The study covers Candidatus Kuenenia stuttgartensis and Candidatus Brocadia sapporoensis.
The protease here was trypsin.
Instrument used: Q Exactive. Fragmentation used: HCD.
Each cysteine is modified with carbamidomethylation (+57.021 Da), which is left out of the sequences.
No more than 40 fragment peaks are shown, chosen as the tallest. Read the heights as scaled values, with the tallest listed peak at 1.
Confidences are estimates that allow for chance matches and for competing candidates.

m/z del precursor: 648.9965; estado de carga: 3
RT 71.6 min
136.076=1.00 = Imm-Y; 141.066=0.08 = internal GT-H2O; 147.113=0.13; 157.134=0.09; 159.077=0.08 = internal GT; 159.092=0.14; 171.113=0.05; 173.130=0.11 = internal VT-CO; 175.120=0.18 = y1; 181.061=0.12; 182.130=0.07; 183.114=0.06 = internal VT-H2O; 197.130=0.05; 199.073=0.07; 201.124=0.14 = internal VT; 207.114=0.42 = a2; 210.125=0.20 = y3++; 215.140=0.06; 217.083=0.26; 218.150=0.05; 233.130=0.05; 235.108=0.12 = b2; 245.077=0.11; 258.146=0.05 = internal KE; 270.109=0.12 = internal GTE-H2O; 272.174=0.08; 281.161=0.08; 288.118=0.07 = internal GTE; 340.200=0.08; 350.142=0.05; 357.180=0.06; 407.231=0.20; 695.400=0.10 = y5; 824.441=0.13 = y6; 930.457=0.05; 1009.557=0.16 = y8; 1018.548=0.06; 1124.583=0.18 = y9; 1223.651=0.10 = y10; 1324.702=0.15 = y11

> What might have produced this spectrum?
YAGTEVTVDGKEYLIMR - 0.99

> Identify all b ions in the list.
b2.

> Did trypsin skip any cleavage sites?
After K11; 1 in total.

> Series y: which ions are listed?
y1, y3, y5, y6, y8, y9, y10 and y11.